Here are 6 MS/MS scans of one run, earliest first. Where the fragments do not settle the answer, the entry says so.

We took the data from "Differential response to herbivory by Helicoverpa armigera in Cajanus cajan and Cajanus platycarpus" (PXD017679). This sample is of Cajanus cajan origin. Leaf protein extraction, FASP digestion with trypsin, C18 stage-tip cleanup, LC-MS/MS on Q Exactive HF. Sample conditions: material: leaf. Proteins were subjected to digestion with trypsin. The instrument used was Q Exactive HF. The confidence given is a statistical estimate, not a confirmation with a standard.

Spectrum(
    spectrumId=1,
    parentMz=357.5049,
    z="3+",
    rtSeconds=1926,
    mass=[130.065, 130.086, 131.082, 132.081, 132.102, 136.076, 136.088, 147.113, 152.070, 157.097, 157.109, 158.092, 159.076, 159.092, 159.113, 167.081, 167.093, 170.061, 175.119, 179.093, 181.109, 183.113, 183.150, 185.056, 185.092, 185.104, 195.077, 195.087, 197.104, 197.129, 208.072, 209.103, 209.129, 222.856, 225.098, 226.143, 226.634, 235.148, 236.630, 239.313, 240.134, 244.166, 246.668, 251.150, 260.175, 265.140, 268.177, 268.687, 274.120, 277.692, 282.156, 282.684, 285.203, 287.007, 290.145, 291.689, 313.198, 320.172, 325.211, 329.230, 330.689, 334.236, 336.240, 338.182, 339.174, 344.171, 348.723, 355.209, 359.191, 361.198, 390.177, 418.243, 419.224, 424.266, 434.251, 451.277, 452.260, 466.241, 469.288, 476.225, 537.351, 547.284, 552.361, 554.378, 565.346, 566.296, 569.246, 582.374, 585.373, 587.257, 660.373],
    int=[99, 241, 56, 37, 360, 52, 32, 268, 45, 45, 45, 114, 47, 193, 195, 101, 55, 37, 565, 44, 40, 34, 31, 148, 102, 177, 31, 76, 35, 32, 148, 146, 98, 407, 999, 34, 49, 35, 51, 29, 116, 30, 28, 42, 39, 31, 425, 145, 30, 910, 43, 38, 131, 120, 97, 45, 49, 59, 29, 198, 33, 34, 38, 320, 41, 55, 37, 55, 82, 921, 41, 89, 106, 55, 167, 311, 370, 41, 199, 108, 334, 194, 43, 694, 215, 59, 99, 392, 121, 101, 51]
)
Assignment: SHIQEDWR, probability 95%
Labelled peaks: y1 175.119, y2 361.198, y3 476.225, b2 225.098, b3 338.182, b4 466.241, y1-H2O 157.109, y1-NH3 158.092, y2-NH3 344.171, y4-H2O 587.257, b3-H2O 320.172, a2 197.104, W immonium 159.092

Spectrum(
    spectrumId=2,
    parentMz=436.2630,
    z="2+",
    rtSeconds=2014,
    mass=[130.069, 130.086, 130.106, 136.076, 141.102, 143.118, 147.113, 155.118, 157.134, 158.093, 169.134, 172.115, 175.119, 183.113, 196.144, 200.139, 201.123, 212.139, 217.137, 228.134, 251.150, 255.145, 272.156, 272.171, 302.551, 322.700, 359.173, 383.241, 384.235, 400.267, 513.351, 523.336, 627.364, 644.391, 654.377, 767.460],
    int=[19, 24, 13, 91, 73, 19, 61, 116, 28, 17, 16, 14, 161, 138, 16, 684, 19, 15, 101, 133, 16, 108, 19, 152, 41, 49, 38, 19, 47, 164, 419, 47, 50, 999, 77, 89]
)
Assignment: NIMKLPR, probability 30% or NIMLKPR, probability 15% or another sequence or form, probability 55%
The order of two neighbouring residues is in doubt.
Labelled peaks, assuming the first: y1 175.119, y2 272.171, y4 513.351, y5 644.391, y5^2 322.700, b2 228.134, b3 359.173, y1-NH3 158.093, y2-NH3 255.145, y5-NH3 627.364, a2 200.139

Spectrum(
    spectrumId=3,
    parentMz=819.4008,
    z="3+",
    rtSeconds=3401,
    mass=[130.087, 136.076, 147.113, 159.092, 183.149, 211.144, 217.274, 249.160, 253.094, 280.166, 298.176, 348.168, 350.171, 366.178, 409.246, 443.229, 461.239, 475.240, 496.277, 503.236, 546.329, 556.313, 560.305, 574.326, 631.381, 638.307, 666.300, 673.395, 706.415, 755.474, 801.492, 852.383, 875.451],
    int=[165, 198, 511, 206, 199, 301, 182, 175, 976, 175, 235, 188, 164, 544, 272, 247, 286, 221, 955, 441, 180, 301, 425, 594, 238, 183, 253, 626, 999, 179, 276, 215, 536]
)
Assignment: HDIHYWLGKDTSQDEAGTAAIK, probability 90%
Labelled peaks: y1 147.113, y7 631.381, y9 875.451, b2 253.094, b3 366.178, b4 503.236, b5 666.300, b6 852.383, y1-NH3 130.087, b3-H2O 348.168, a4 475.240, a5 638.307, Y immonium 136.076, W immonium 159.092

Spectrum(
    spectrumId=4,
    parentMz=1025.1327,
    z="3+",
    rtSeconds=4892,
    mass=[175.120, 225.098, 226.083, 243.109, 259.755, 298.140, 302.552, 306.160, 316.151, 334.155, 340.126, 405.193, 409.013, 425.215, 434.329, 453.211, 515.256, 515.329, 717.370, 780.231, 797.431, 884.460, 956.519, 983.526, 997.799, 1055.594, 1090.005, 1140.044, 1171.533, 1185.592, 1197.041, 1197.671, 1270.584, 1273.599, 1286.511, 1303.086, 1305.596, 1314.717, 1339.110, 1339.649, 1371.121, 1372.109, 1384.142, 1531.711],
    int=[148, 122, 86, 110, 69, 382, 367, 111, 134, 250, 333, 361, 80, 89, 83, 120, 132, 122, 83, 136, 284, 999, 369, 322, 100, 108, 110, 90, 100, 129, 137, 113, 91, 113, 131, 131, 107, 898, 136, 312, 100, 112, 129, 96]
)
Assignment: unidentified

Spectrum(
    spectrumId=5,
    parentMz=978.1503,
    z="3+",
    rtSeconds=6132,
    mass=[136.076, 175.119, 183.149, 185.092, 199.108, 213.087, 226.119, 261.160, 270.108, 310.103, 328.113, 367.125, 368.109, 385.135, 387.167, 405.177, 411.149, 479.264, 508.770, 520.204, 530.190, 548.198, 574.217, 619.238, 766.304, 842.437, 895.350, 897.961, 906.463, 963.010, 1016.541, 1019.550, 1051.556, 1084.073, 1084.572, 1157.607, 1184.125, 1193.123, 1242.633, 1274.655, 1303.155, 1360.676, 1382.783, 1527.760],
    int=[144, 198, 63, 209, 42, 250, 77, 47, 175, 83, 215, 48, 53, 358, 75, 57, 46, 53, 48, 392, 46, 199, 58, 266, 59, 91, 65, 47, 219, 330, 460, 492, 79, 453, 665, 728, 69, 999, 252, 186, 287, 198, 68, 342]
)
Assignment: none found

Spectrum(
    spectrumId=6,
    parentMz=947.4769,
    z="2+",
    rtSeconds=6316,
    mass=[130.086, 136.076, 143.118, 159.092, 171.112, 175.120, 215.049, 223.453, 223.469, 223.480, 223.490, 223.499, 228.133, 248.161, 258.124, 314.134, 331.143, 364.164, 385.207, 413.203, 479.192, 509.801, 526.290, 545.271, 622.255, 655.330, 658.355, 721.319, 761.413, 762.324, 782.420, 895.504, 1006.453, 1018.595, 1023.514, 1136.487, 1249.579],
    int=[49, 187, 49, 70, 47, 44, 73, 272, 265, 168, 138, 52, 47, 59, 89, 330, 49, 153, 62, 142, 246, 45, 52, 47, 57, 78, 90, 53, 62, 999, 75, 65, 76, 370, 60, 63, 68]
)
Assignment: unknown